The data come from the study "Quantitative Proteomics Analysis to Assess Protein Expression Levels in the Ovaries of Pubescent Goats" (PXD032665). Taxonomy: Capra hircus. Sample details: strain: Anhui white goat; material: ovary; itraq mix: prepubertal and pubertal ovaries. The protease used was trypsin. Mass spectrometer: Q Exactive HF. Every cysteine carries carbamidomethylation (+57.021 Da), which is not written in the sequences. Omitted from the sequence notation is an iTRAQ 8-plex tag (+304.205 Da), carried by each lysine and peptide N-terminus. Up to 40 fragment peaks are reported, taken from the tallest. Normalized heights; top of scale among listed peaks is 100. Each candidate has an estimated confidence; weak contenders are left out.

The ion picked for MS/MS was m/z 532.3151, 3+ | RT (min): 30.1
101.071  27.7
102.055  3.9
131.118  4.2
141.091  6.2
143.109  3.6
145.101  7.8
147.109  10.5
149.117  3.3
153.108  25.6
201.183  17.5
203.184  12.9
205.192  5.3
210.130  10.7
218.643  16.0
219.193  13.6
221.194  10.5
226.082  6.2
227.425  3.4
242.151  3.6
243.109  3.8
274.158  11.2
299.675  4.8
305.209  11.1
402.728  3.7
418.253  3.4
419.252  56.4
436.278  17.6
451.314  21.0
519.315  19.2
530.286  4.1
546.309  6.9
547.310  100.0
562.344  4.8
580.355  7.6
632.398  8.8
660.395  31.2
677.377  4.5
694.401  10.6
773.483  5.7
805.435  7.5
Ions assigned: y(1) (451.314); y(2) (580.355); y(3) (694.401); b(1) (419.252); b(2) (547.310); b(3) (660.395); b(4) (773.483); y(2)-H2O (562.344); y(3)-NH3 (677.377); y(4)-NH3 (805.435); y(4)-H2O++ (402.728); b(2)-NH3 (530.286); a(2) (519.315); a(3) (632.398); internal-QI (242.151); internal-QN (243.109); immonium Q (101.071); immonium E (102.055); whole tag (305.209)
Ranked matches:
1) NQILQNEK [near certain, 99%]
PTMs: only the fixed ones
Elemental formula: C55[13C]14H119N19[15N]2O21
Mass error: -4.1 ppm
Matched intensity: 62%
Cleavages seen: 7 of 7
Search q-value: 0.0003
Observed mass: 1593.923 Da
Residues whose order the peaks leave open: none